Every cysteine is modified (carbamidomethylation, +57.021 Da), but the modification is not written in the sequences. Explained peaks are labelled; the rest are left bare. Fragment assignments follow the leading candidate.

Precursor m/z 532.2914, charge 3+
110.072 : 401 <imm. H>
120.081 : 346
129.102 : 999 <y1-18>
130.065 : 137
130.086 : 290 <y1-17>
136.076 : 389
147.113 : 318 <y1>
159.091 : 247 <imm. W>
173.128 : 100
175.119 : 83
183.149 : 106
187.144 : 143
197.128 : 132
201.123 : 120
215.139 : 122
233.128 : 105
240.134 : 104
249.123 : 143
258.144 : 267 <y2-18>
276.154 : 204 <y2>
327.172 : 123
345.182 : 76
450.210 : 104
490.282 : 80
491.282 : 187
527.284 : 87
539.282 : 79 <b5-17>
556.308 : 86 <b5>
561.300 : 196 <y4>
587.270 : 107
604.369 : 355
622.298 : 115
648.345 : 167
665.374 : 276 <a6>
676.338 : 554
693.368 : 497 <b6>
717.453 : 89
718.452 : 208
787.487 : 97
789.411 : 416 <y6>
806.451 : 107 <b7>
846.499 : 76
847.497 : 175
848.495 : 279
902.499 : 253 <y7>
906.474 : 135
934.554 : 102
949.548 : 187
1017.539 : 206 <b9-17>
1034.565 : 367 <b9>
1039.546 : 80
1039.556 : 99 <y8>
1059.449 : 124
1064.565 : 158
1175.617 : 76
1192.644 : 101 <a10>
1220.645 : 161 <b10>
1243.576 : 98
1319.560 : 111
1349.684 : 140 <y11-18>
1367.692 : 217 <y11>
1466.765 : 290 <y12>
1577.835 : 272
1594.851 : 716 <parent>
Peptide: KVEQAHIIDWVEK - confident, 99%
PTMs: none | Protein's organism: Nematostella vectensis | Precursor neutral mass: 1593.852 Da

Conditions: The analysed material came from Nematostella vectensis. Proteins were proteolysed with trypsin. The instrument used was Q Exactive. Charge deconvolution was applied to those fragments whose charge was readable.